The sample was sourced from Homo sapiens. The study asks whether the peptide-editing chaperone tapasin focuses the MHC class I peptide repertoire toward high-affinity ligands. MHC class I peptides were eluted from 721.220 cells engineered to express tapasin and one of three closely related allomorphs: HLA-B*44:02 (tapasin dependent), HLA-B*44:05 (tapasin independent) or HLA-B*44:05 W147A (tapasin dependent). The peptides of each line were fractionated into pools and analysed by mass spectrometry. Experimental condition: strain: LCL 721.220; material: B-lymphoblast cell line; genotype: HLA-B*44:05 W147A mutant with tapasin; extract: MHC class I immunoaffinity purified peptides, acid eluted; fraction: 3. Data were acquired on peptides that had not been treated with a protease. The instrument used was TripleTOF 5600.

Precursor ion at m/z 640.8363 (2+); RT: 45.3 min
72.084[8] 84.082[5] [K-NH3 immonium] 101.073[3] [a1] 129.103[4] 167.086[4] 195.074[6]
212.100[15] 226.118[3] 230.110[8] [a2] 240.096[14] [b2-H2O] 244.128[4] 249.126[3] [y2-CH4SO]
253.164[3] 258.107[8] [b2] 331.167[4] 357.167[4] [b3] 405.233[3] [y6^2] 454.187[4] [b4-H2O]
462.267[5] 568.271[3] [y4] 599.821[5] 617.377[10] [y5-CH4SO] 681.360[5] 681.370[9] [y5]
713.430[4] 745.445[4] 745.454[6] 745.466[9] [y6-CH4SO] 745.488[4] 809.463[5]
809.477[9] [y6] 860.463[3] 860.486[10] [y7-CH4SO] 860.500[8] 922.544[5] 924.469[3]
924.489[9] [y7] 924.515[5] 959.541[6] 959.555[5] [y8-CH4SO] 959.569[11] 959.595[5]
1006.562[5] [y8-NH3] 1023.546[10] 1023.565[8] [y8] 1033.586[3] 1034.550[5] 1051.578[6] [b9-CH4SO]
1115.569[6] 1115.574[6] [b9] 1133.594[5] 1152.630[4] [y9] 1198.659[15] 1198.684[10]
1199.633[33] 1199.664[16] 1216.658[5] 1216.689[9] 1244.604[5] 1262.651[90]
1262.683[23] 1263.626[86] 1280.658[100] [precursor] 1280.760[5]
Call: QEVDKLRVM(+15.99)F
Probability correct: 90%
Modified residues: oxidation on M9
Molecular formula: C56H93N15O17S
Matched intensity: 35%
Backbone bonds with an ion: 7 of 9
Protein: Sperm-associated antigen 5 (SPAG5, Q96R06)
Position in protein: 1117-1126
Species: Homo sapiens